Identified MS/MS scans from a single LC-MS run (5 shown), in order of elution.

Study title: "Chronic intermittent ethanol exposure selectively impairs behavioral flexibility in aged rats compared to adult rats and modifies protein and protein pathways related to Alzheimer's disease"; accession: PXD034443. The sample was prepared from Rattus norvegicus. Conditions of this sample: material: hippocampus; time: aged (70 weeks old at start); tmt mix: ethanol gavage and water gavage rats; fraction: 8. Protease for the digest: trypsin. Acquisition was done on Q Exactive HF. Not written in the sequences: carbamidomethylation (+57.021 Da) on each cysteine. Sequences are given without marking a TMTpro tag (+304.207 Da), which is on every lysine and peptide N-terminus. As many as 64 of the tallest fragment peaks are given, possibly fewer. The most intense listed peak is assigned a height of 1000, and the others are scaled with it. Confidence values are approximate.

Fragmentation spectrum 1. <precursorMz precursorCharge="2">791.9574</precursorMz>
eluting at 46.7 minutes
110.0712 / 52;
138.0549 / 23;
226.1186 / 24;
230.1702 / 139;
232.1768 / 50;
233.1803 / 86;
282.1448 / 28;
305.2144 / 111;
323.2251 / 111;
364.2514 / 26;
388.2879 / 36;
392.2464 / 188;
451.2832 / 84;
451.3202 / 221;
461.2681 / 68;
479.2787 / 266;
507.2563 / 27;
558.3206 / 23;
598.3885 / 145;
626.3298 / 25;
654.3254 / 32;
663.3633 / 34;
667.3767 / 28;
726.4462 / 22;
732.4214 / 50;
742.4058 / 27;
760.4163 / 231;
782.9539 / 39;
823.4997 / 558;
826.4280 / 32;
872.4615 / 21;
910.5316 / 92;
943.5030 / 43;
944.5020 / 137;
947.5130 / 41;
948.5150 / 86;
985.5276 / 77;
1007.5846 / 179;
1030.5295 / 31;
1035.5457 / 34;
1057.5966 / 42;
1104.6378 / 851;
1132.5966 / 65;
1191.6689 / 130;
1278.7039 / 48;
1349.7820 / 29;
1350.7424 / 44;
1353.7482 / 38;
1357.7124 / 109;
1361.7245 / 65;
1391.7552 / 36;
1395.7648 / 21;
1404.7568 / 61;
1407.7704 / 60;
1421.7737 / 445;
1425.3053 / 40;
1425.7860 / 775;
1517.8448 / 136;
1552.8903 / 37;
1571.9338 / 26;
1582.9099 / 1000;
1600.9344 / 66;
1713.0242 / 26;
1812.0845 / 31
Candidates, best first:
1. SSPPSPQFK | 0.99
Theoretical neutral mass: 1581.9012 Da
Precursor mass error: -0.6 ppm
Bond coverage: 8 of 8
Peak assignments:
110.0712 / 52 = ?;
138.0549 / 23 = ?;
226.1186 / 24 = int PQ;
230.1702 / 139 = ?;
232.1768 / 50 = ?;
233.1803 / 86 = ?;
282.1448 / 28 = int SPP;
305.2144 / 111 = tag ion;
323.2251 / 111 = ?;
364.2514 / 26 = a1;
388.2879 / 36 = ?;
392.2464 / 188 = b1;
451.2832 / 84 = a2;
451.3202 / 221 = y1;
461.2681 / 68 = b2-H2O;
479.2787 / 266 = b2;
507.2563 / 27 = int PPSPQ;
558.3206 / 23 = b3-H2O;
598.3885 / 145 = y2;
626.3298 / 25 = ?;
654.3254 / 32 = int PPSPQF;
663.3633 / 34 = ?;
667.3767 / 28 = ?;
726.4462 / 22 = y3;
732.4214 / 50 = a5;
742.4058 / 27 = b5-H2O;
760.4163 / 231 = b5;
782.9539 / 39 = parent-H2O^2;
823.4997 / 558 = y4;
826.4280 / 32 = ?;
872.4615 / 21 = ?;
910.5316 / 92 = y5;
943.5030 / 43 = ?;
944.5020 / 137 = ?;
947.5130 / 41 = ?;
948.5150 / 86 = ?;
985.5276 / 77 = b7;
1007.5846 / 179 = y6;
1030.5295 / 31 = ?;
1035.5457 / 34 = ?;
1057.5966 / 42 = ?;
1104.6378 / 851 = y7;
1132.5966 / 65 = b8;
1191.6689 / 130 = y8;
1278.7039 / 48 = ?;
1349.7820 / 29 = ?;
1350.7424 / 44 = ?;
1353.7482 / 38 = ?;
1357.7124 / 109 = ?;
1361.7245 / 65 = ?;
1391.7552 / 36 = ?;
1395.7648 / 21 = ?;
1404.7568 / 61 = ?;
1407.7704 / 60 = ?;
1421.7737 / 445 = ?;
1425.3053 / 40 = ?;
1425.7860 / 775 = ?;
1517.8448 / 136 = ?;
1552.8903 / 37 = ?;
1571.9338 / 26 = ?;
1582.9099 / 1000 = parent;
1600.9344 / 66 = ?;
1713.0242 / 26 = ?;
1812.0845 / 31 = ?

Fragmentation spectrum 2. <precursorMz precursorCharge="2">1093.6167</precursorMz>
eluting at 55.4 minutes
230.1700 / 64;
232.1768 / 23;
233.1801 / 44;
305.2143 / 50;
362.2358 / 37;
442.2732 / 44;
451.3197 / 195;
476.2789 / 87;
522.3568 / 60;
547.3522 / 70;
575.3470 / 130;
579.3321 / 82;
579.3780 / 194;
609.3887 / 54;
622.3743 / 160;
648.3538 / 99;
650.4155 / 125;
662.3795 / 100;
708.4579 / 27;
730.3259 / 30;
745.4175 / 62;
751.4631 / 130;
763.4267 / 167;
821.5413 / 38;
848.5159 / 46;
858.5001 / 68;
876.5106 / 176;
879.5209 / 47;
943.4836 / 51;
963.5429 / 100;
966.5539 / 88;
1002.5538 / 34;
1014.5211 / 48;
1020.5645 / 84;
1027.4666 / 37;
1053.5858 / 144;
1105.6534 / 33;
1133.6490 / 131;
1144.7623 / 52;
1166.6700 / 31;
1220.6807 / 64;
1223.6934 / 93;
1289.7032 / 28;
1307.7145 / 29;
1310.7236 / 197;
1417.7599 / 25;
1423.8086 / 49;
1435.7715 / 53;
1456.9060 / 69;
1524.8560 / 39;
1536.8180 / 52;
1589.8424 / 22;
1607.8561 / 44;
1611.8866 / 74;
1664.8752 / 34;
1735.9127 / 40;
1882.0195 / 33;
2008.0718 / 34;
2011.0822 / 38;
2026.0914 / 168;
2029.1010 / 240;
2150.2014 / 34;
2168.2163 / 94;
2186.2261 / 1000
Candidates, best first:
1. GNVSTISGLSSQTAGAK | 0.99
Theoretical neutral mass: 2185.2200 Da
Precursor mass error: -0.5 ppm
Bond coverage: 16 of 16
Peak assignments:
230.1700 / 64 = ?;
232.1768 / 23 = ?;
233.1801 / 44 = ?;
305.2143 / 50 = tag ion;
362.2358 / 37 = b1;
442.2732 / 44 = ?;
451.3197 / 195 = y1;
476.2789 / 87 = b2;
522.3568 / 60 = y2;
547.3522 / 70 = a3;
575.3470 / 130 = b3;
579.3321 / 82 = ?;
579.3780 / 194 = y3;
609.3887 / 54 = ?;
622.3743 / 160 = ?;
648.3538 / 99 = ?;
650.4155 / 125 = y4;
662.3795 / 100 = b4;
708.4579 / 27 = ?;
730.3259 / 30 = ?;
745.4175 / 62 = b5-H2O;
751.4631 / 130 = y5;
763.4267 / 167 = b5;
821.5413 / 38 = ?;
848.5159 / 46 = a6;
858.5001 / 68 = b6-H2O;
876.5106 / 176 = b6;
879.5209 / 47 = y6;
943.4836 / 51 = ?;
963.5429 / 100 = b7;
966.5539 / 88 = y7;
1002.5538 / 34 = b8-H2O;
1014.5211 / 48 = ?;
1020.5645 / 84 = b8;
1027.4666 / 37 = ?;
1053.5858 / 144 = y8;
1105.6534 / 33 = a9;
1133.6490 / 131 = b9;
1144.7623 / 52 = ?;
1166.6700 / 31 = y9;
1220.6807 / 64 = b10;
1223.6934 / 93 = y10;
1289.7032 / 28 = b11-H2O;
1307.7145 / 29 = b11;
1310.7236 / 197 = y11;
1417.7599 / 25 = b12-H2O;
1423.8086 / 49 = y12;
1435.7715 / 53 = b12;
1456.9060 / 69 = ?;
1524.8560 / 39 = y13;
1536.8180 / 52 = b13;
1589.8424 / 22 = b14-H2O;
1607.8561 / 44 = b14;
1611.8866 / 74 = y14;
1664.8752 / 34 = b15;
1735.9127 / 40 = b16;
1882.0195 / 33 = ?;
2008.0718 / 34 = ?;
2011.0822 / 38 = ?;
2026.0914 / 168 = ?;
2029.1010 / 240 = ?;
2150.2014 / 34 = ?;
2168.2163 / 94 = ?;
2186.2261 / 1000 = parent

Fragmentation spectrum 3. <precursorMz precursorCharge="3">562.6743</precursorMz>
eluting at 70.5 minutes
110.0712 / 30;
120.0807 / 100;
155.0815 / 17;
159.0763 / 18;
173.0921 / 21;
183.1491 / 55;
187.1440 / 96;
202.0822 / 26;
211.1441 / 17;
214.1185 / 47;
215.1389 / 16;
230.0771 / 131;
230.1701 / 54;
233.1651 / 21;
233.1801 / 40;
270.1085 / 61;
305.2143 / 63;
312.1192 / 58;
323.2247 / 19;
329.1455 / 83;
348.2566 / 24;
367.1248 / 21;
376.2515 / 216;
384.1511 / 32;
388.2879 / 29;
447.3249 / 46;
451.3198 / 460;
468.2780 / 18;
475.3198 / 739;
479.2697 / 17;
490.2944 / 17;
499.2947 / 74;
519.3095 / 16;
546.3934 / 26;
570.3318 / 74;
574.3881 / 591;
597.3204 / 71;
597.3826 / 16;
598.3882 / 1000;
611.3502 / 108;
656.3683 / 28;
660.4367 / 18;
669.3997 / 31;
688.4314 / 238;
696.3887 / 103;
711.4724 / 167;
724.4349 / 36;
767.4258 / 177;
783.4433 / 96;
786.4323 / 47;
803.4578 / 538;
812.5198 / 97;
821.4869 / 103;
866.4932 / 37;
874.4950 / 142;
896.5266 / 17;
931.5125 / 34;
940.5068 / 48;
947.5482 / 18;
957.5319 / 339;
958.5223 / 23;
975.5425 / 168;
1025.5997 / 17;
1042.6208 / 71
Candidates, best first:
1. AVVNDATIFK | 0.99
Theoretical neutral mass: 1685.0009 Da
Precursor mass error: +0.1 ppm
Bond coverage: 9 of 9
Peak assignments:
110.0712 / 30 = ?;
120.0807 / 100 = immonium F;
155.0815 / 17 = int AT-H2O;
159.0763 / 18 = ?;
173.0921 / 21 = int AT;
183.1491 / 55 = ?;
187.1440 / 96 = int TI-CO;
202.0822 / 26 = int ND-CO;
211.1441 / 17 = ?;
214.1185 / 47 = int VN;
215.1389 / 16 = int TI;
230.0771 / 131 = int ND;
230.1701 / 54 = ?;
233.1651 / 21 = ?;
233.1801 / 40 = ?;
270.1085 / 61 = ?;
305.2143 / 63 = tag ion;
312.1192 / 58 = ?;
323.2247 / 19 = ?;
329.1455 / 83 = int VND;
348.2566 / 24 = a1;
367.1248 / 21 = ?;
376.2515 / 216 = b1;
384.1511 / 32 = ?;
388.2879 / 29 = ?;
447.3249 / 46 = a2;
451.3198 / 460 = y1;
468.2780 / 18 = ?;
475.3198 / 739 = b2;
479.2697 / 17 = ?;
490.2944 / 17 = ?;
499.2947 / 74 = ?;
519.3095 / 16 = ?;
546.3934 / 26 = a3;
570.3318 / 74 = ?;
574.3881 / 591 = b3;
597.3204 / 71 = ?;
597.3826 / 16 = ?;
598.3882 / 1000 = y2;
611.3502 / 108 = ?;
656.3683 / 28 = ?;
660.4367 / 18 = a4;
669.3997 / 31 = ?;
688.4314 / 238 = b4;
696.3887 / 103 = ?;
711.4724 / 167 = y3;
724.4349 / 36 = ?;
767.4258 / 177 = ?;
783.4433 / 96 = ?;
786.4323 / 47 = b5-NH3;
803.4578 / 538 = b5;
812.5198 / 97 = y4;
821.4869 / 103 = ?;
866.4932 / 37 = ?;
874.4950 / 142 = b6;
896.5266 / 17 = ?;
931.5125 / 34 = ?;
940.5068 / 48 = ?;
947.5482 / 18 = a7;
957.5319 / 339 = b7-H2O;
958.5223 / 23 = b7-NH3;
975.5425 / 168 = b7;
1025.5997 / 17 = ?;
1042.6208 / 71 = ?

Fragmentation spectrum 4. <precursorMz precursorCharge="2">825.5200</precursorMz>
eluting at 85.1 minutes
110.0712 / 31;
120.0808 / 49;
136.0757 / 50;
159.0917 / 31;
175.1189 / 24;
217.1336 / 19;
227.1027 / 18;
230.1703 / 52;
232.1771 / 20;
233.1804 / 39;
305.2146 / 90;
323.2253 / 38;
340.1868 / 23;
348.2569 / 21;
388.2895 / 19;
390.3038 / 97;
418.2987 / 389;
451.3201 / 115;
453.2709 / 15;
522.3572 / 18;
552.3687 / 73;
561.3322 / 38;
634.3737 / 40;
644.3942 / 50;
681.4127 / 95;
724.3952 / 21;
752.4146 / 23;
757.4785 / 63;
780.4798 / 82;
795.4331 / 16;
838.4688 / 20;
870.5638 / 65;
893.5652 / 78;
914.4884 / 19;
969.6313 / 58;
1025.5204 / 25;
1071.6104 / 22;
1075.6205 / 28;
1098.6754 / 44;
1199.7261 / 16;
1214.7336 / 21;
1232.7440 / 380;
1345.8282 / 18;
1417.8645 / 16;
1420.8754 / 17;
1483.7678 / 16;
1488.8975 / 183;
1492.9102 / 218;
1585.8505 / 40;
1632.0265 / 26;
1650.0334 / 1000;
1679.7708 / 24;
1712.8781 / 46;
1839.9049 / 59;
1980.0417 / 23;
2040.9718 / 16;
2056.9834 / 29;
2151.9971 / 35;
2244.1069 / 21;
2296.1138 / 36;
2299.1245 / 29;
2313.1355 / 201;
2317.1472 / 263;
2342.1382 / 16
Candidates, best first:
1. LPEILVETK | 0.99
Theoretical neutral mass: 1649.0261 Da
Precursor mass error: -0.4 ppm
Bond coverage: 7 of 8
Peak assignments:
110.0712 / 31 = ?;
120.0808 / 49 = ?;
136.0757 / 50 = ?;
159.0917 / 31 = ?;
175.1189 / 24 = ?;
217.1336 / 19 = ?;
227.1027 / 18 = ?;
230.1703 / 52 = ?;
232.1771 / 20 = ?;
233.1804 / 39 = ?;
305.2146 / 90 = tag ion;
323.2253 / 38 = ?;
340.1868 / 23 = int PEI;
348.2569 / 21 = ?;
388.2895 / 19 = ?;
390.3038 / 97 = a1;
418.2987 / 389 = b1;
451.3201 / 115 = y1;
453.2709 / 15 = int PEIL;
522.3572 / 18 = ?;
552.3687 / 73 = y2;
561.3322 / 38 = ?;
634.3737 / 40 = ?;
644.3942 / 50 = b3;
681.4127 / 95 = y3;
724.3952 / 21 = ?;
752.4146 / 23 = ?;
757.4785 / 63 = b4;
780.4798 / 82 = y4;
795.4331 / 16 = ?;
838.4688 / 20 = ?;
870.5638 / 65 = b5;
893.5652 / 78 = y5;
914.4884 / 19 = ?;
969.6313 / 58 = b6;
1025.5204 / 25 = ?;
1071.6104 / 22 = ?;
1075.6205 / 28 = ?;
1098.6754 / 44 = b7;
1199.7261 / 16 = b8;
1214.7336 / 21 = y8-H2O;
1232.7440 / 380 = y8;
1345.8282 / 18 = ?;
1417.8645 / 16 = ?;
1420.8754 / 17 = ?;
1483.7678 / 16 = ?;
1488.8975 / 183 = ?;
1492.9102 / 218 = ?;
1585.8505 / 40 = ?;
1632.0265 / 26 = ?;
1650.0334 / 1000 = parent;
1679.7708 / 24 = ?;
1712.8781 / 46 = ?;
1839.9049 / 59 = ?;
1980.0417 / 23 = ?;
2040.9718 / 16 = ?;
2056.9834 / 29 = ?;
2151.9971 / 35 = ?;
2244.1069 / 21 = ?;
2296.1138 / 36 = ?;
2299.1245 / 29 = ?;
2313.1355 / 201 = ?;
2317.1472 / 263 = ?;
2342.1382 / 16 = ?

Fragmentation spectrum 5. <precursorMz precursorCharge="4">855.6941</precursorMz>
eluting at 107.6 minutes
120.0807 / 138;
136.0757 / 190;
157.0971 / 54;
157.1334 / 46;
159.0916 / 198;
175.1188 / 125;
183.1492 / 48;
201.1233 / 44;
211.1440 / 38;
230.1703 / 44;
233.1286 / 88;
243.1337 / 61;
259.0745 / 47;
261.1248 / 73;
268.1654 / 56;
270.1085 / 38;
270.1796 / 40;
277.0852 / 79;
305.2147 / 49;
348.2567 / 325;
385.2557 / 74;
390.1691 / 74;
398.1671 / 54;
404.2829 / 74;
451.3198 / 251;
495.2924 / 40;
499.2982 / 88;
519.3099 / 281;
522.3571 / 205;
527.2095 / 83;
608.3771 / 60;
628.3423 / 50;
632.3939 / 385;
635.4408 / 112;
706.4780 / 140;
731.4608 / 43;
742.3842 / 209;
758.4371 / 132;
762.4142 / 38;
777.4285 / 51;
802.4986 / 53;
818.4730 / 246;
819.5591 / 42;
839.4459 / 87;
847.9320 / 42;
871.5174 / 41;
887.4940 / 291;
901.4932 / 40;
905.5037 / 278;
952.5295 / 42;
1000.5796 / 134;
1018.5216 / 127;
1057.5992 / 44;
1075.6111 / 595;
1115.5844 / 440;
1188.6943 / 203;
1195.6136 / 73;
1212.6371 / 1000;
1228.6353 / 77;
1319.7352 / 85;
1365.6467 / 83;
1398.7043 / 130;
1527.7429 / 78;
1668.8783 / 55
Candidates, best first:
1. VDIWSLGIMAIEM[Oxidation]IEGEPPYLNENPLR | 0.90
2. VDIWSLGIM[Oxidation]AIEMIEGEPPYLNENPLR | 0.10
Theoretical neutral mass: 3418.7477 Da
Precursor mass error: -0.1 ppm
Bond coverage: 17 of 26
Peak assignments (first sequence):
120.0807 / 138 = ?;
136.0757 / 190 = immonium Y;
157.0971 / 54 = ?;
157.1334 / 46 = ?;
159.0916 / 198 = immonium W;
175.1188 / 125 = y1;
183.1492 / 48 = int PL-CO;
201.1233 / 44 = int SL;
211.1440 / 38 = int PL;
230.1703 / 44 = ?;
233.1286 / 88 = ?;
243.1337 / 61 = int IE;
259.0745 / 47 = int EM[Oxidation]-H2O;
261.1248 / 73 = int M[Oxidation]I;
268.1654 / 56 = ?;
270.1085 / 38 = ?;
270.1796 / 40 = ?;
277.0852 / 79 = int EM[Oxidation];
305.2147 / 49 = tag ion;
348.2567 / 325 = ?;
385.2557 / 74 = y3;
390.1691 / 74 = int IEM[Oxidation];
398.1671 / 54 = ?;
404.2829 / 74 = b1;
451.3198 / 251 = ?;
495.2924 / 40 = ?;
499.2982 / 88 = y4;
519.3099 / 281 = b2;
522.3571 / 205 = ?;
527.2095 / 83 = ?;
608.3771 / 60 = ?;
628.3423 / 50 = y5;
632.3939 / 385 = b3;
635.4408 / 112 = ?;
706.4780 / 140 = ?;
731.4608 / 43 = ?;
742.3842 / 209 = y6;
758.4371 / 132 = ?;
762.4142 / 38 = ?;
777.4285 / 51 = ?;
802.4986 / 53 = ?;
818.4730 / 246 = b4;
819.5591 / 42 = ?;
839.4459 / 87 = ?;
847.9320 / 42 = ?;
871.5174 / 41 = ?;
887.4940 / 291 = b5-H2O;
901.4932 / 40 = ?;
905.5037 / 278 = b5;
952.5295 / 42 = ?;
1000.5796 / 134 = b6-H2O;
1018.5216 / 127 = ?;
1057.5992 / 44 = b7-H2O;
1075.6111 / 595 = b7;
1115.5844 / 440 = y9;
1188.6943 / 203 = b8;
1195.6136 / 73 = y10-NH3;
1212.6371 / 1000 = y10;
1228.6353 / 77 = ?;
1319.7352 / 85 = b9;
1365.6467 / 83 = ?;
1398.7043 / 130 = y12;
1527.7429 / 78 = y13;
1668.8783 / 55 = ?